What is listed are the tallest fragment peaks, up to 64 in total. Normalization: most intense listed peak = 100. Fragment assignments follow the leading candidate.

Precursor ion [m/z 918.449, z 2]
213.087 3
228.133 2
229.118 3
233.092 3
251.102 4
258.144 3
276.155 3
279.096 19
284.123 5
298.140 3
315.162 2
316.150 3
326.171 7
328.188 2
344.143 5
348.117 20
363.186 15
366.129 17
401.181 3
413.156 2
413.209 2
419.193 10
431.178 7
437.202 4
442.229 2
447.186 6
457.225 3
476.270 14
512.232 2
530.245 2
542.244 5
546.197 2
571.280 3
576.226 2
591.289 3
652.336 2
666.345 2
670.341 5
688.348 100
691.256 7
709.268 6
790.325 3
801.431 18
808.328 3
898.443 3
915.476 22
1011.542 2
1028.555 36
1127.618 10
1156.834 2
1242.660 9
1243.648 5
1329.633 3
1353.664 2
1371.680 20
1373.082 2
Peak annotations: y(6) (688.348), y(9) (1028.555), y(8) (915.476), b(3)-H2O (348.117), y(12) (1371.680), b(2) (279.096), y(7) (801.431), b(3) (366.129), y(3) (363.186), y(4) (476.270), y(10) (1127.618), y(11) (1242.660), internal IPD (326.171), b(6)-H2O (691.256), internal DSVE (431.178), b(4)-H2O (447.186), b(6) (709.268), internal VED (344.143), y(6)-H2O (670.341), internal PDLSE (542.244), a(2) (251.102), internal SVE (316.150), internal VE (229.118), y(2)-H2O (258.144), internal PD (213.087), b(7) (808.328), y(2) (276.155), y(5) (591.289), b(7)-H2O (790.325), internal SVE-H2O (298.140), internal EDVL (457.225), y(8)-NH3 (898.443), y(12)-H2O (1353.664), b(5)-H2O (576.226), internal LN (228.133), y(9)-NH3 (1011.542), internal DVL (328.188), internal DVLN (442.229)
ID: YDSVEDVLNIPDLSEK (0.99)
Modified residues: none
Elemental formula: C80H126N18O31
Monoisotopic mass: 1834.8836 Da
Bonds covered: 13 of 15
Observed mass: 1834.883 Da
Specificity: one end was not made by the enzyme
Residues whose order the peaks leave open: Y1-D2, E15-K16

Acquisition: Species listed for the study: Synechococcus sp. and Picosynechococcus sp. PCC 7002. APEX2 proximity labelling was used to map the thylakoid lumen proteome of the cyanobacterium Synechococcus sp. PCC 7002. Biotinylated proteins from cells expressing lumen-targeted PsbU-APEX2 were compared with those from cells expressing cytoplasmic GFP-APEX2 (two independent samples each) by label-free proteomics. Peptides were generated by digestion with trypsin. What were the spectra measured on? Q Exactive HF-X. Fragment peaks have been charge-reduced to 1+ wherever their charge could be determined.